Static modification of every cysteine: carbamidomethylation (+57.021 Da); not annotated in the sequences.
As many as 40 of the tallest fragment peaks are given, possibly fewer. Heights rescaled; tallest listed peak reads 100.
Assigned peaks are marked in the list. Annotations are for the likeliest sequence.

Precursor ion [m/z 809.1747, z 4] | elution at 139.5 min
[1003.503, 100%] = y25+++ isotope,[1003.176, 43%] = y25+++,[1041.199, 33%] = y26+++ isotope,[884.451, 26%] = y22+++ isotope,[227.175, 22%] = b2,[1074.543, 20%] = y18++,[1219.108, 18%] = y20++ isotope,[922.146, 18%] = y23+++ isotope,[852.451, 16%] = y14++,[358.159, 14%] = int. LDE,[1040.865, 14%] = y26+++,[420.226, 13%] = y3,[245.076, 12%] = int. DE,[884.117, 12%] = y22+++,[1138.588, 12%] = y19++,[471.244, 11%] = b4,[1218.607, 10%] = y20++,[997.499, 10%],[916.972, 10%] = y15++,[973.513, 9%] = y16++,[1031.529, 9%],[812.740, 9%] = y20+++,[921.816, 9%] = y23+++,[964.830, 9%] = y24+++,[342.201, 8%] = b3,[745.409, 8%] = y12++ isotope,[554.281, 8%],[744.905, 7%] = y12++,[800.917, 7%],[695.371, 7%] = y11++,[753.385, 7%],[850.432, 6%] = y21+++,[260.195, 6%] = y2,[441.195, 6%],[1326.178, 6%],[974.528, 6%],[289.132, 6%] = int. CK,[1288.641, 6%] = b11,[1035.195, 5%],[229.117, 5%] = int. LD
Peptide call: ILDELTLCKSDLESQVESLREELICLK - 99%
Precursor error: +3.9 ppm | Intensity explained: 89% | Bonds covered: 16 of 26 | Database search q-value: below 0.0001 | Neutral mass: 3232.670 Da | Residues whose order the peaks leave open: S10-D11, S14-Q15, E17-I24, L26-K27

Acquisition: Organisms in this study: Homo sapiens and Mus musculus. The digesting enzyme was trypsin. Analysis was carried out on Q Exactive.